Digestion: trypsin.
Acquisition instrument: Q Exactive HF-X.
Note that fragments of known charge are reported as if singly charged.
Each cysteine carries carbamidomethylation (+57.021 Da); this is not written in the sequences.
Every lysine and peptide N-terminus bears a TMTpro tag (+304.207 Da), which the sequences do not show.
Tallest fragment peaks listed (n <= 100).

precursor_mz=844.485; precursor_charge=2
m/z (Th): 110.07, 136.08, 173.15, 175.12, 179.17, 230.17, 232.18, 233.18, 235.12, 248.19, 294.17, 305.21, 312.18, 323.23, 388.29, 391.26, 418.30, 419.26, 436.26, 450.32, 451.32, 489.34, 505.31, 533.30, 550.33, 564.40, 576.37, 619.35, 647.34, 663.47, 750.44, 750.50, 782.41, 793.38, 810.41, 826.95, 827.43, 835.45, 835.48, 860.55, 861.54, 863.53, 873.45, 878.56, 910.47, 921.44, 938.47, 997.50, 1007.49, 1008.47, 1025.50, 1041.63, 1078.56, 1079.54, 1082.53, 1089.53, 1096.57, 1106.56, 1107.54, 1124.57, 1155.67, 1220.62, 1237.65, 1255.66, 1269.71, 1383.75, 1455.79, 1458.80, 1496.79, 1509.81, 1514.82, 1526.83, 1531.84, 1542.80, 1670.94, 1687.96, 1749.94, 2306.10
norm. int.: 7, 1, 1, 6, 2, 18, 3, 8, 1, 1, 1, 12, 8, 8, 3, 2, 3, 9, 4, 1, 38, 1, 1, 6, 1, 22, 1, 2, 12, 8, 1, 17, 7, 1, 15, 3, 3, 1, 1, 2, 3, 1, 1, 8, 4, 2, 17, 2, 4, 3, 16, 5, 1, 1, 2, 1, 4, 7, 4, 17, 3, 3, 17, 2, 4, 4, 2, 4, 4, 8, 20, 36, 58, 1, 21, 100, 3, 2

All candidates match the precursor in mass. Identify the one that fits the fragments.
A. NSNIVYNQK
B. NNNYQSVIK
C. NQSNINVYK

Option B. A count of matched b and y ions gives 4 for A, 16 for B and 4 for C.

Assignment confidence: 99%
Peak annotations: {"y(1)": 451.32, "y(2)": 564.40, "y(3)": 663.47, "y(4)": 750.50, "y(5)": 878.56, "y(6)": 1041.63, "y(7)": 1155.67, "y(8)": 1269.71, "b(1)": 419.26, "b(2)": 533.30, "b(3)": 647.34, "b(4)": 810.41, "b(5)": 938.47, "b(6)": 1025.50, "b(7)": 1124.57, "b(8)": 1237.65, "y(5)-H2O": 860.55, "y(5)-NH3": 861.54, "b(4)-NH3": 793.38, "b(5)-NH3": 921.44, "b(6)-H2O": 1007.49, "b(6)-NH3": 1008.47, "b(7)-H2O": 1106.56, "b(7)-NH3": 1107.54, "b(8)-NH3": 1220.62, "a(1)": 391.26, "a(2)": 505.31, "a(3)": 619.35, "a(4)": 782.41, "a(5)": 910.47, "a(6)": 997.50, "a(7)": 1096.57, "precursor-H2O++": 835.48, "precursor": 1687.96, "imm. Y": 136.08, "intact tag": 305.21}